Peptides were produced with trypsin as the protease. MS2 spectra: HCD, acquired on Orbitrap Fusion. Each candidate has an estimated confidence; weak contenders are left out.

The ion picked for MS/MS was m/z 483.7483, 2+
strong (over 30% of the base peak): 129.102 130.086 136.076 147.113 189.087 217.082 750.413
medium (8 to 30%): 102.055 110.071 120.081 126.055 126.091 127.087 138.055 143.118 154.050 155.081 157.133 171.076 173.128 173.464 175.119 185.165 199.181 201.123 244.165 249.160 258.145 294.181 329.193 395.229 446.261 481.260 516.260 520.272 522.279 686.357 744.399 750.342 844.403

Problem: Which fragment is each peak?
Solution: 102.06 immonium E, 120.08 immonium F, 129.10 y_1-H2O+, 130.09 y_1-NH3+, 147.11 y_1+, 189.09 a_2+, 217.08 b_2+, 294.18 y_2+, 395.23 y_3+, 750.41 y_7+

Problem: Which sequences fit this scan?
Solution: {"SEGAQVTFK": 0.99}

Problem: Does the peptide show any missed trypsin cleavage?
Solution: Zero missed sites.

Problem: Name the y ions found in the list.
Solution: y1, y2, y3 and y7.

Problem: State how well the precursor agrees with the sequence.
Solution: Error +0.2 ppm vs. calculated m/z 483.7482.